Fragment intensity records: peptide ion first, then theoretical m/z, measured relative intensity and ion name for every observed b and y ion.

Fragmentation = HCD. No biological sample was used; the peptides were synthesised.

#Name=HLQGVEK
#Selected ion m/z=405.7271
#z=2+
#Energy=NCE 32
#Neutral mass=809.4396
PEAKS
1. (147.113 100) [y1]
2. (251.150 61) [b2]
3. (276.155 16) [y2]
4. (535.299 21) [b5]
5. (664.341 20) [b6]
6. (673.388 19) [y6]
//

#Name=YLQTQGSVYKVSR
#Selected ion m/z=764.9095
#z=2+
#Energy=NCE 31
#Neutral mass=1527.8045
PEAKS
1. (175.119 19) [y1]
2. (262.151 17) [y2]
3. (277.155 26) [b2]
4. (361.219 13) [y3]
5. (405.213 21) [b3]
6. (489.314 13) [y4]
7. (626.836 38) [y11(2+)]
8. (652.378 25) [y5]
9. (683.378 24) [y12(2+)]
10. (838.478 15) [y7]
11. (895.500 100) [y8]
12. (1124.606 100) [y10]
13. (1252.664 28) [y11]
//

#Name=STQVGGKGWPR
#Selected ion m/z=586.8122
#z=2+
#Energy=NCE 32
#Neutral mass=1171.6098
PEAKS
1. (175.119 7) [y1]
2. (189.087 9) [b2]
3. (272.172 16) [y2]
4. (317.146 23) [b3]
5. (322.187 1) [y5(2+)]
6. (350.698 1) [y6(2+)]
7. (379.209 6) [y7(2+)]
8. (416.214 6) [b4]
9. (428.743 13) [y8(2+)]
10. (458.251 5) [y3]
11. (473.235 2) [b5]
12. (492.772 18) [y9(2+)]
13. (515.273 23) [y4]
14. (530.257 1) [b6]
15. (543.296 12) [y10(2+)]
16. (643.367 5) [y5]
17. (658.352 1) [b7]
18. (700.389 16) [y6]
19. (715.373 2) [b8]
20. (757.410 100) [y7]
21. (856.479 46) [y8]
22. (901.453 2) [b9]
23. (984.537 14) [y9]
//